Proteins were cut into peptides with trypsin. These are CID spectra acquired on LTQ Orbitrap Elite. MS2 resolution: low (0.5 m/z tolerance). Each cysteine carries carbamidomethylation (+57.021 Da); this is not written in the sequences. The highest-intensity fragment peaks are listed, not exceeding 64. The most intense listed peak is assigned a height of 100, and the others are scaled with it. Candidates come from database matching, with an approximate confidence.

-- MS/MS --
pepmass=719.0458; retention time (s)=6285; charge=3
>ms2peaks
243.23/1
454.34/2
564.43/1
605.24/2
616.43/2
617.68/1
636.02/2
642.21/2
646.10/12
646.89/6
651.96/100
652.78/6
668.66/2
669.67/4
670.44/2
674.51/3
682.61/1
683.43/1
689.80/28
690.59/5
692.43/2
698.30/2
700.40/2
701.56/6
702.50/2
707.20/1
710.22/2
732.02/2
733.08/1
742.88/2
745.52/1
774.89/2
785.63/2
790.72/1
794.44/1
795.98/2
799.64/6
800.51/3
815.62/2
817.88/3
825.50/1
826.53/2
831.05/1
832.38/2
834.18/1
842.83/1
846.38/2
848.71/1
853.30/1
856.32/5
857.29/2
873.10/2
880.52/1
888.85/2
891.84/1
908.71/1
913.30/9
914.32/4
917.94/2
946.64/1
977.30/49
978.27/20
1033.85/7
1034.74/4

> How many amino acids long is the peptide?
19 residues.

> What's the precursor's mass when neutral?
Taking the proton mass 1.00728 off the m/z and then multiplying by 3 gives 2154.116 Da.

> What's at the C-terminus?
A, that is, alanine.

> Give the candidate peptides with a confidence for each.
IIHPMGEIDAMEFLINKLA
ID confidence: 0.98
Other contenders: none close

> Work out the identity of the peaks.
b17-NH3^3 or b17-H2O^3 = 646.10, b17^3 = 651.96, y12^2 or b18^3 = 689.80, b13^2 = 742.88, b14^2 = 799.64, b16^2 = 913.30, b17^2 = 977.30, b18^2 = 1033.85

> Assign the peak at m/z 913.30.
The m/z 913.30 peak is b16^2, meaning the first 16 residues (IIHPMGEIDAMEFLIN), charge 2+.

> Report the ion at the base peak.
m/z 651.96 = b17^3; the first 17 residues (IIHPMGEIDAMEFLINK), charge 3+.

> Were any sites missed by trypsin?
Missed cleavage count: 1; located after K17.

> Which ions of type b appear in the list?
b13, b14, b16, b17 and b18.